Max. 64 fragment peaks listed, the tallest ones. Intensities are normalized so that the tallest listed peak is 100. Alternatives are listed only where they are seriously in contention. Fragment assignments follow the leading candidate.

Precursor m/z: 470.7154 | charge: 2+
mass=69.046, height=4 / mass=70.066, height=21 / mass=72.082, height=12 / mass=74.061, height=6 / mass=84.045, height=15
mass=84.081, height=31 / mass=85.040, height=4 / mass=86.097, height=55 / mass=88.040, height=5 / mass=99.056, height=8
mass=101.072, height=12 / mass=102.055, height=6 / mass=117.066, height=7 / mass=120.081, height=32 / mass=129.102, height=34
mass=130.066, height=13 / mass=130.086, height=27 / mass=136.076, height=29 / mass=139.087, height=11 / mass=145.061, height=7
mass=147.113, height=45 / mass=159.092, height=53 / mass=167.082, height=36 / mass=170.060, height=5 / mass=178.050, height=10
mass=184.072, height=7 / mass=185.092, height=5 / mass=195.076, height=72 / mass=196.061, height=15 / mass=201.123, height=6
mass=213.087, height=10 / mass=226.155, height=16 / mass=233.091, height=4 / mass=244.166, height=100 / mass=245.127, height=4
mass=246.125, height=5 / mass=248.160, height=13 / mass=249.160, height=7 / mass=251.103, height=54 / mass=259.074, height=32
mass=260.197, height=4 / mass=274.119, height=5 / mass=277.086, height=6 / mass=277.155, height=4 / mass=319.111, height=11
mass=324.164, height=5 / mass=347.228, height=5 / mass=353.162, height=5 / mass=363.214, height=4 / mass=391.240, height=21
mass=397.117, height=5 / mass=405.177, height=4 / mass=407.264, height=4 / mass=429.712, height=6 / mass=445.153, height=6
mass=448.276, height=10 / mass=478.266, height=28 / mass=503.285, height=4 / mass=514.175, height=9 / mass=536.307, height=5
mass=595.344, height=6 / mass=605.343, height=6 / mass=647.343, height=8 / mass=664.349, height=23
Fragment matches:
147.113: y1 +K
244.166: y2 +P
478.266: y4 +SF
664.349: y5 +W
277.086: b2 +EM(ox)
129.102: y1-H2O
130.086: y1-NH3
226.155: y2-H2O
324.164: y5-NH3²⁺
213.087: b2-CH4SO
259.074: b2-H2O
445.153: b3-H2O
102.055: a1
70.066: imm(P)
84.045: imm(E-H2O)
84.081: imm(K-NH3)
120.081: imm(F)
159.092: imm(W)
First choice: EM(ox)WSFPK
Certainty: 0.99
Mods: oxidation on M2 | Chemical formula: C44H61N9O12S | Monoisotopic mass: 939.4160 Da | Intensity explained: 48% | Backbone bonds with an ion: 4 of 6 | Measured neutral mass: 939.416 Da | Stretches of unproven order: E1-M2, S4-F5

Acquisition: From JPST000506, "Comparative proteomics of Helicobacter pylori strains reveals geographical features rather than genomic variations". The peptides result from digestion with trypsin.